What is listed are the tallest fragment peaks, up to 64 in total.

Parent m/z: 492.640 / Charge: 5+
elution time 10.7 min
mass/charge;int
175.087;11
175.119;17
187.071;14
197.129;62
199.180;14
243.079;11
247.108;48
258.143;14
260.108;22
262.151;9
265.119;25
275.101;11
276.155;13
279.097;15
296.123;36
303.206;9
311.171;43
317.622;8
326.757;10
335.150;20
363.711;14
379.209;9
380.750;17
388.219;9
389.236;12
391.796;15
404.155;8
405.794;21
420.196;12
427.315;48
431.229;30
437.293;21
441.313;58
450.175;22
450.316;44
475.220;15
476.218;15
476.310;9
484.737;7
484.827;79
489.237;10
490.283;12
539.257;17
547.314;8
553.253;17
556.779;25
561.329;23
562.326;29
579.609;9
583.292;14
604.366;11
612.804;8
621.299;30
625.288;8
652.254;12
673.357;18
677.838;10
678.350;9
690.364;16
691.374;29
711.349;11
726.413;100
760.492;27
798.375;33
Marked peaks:
  175.119 y1
  262.151 y2
  431.229 y8^2
  556.779 y11^2
  621.299 y12^2
  677.838 y13^2
  420.196 b6^2
  553.253 b8^2
  625.288 b16^3
  476.218 b7-NH3^2
  489.237 precursor-NH3^5
Likeliest peptide: RPFWHDEHIEGGHSSTARPSR
Confidence: 0.90
Explained intensity: 13%; Cleavages seen: 8 of 20

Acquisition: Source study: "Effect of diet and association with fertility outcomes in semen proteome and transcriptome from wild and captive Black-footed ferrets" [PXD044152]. Sample source (organism): Mustela nigripes. The sample: material: semen (pooled by diet group); method: C18 nanoLC 60 min, Orbitrap Exploris 480, data-dependent acquisition. enzyme=trypsin.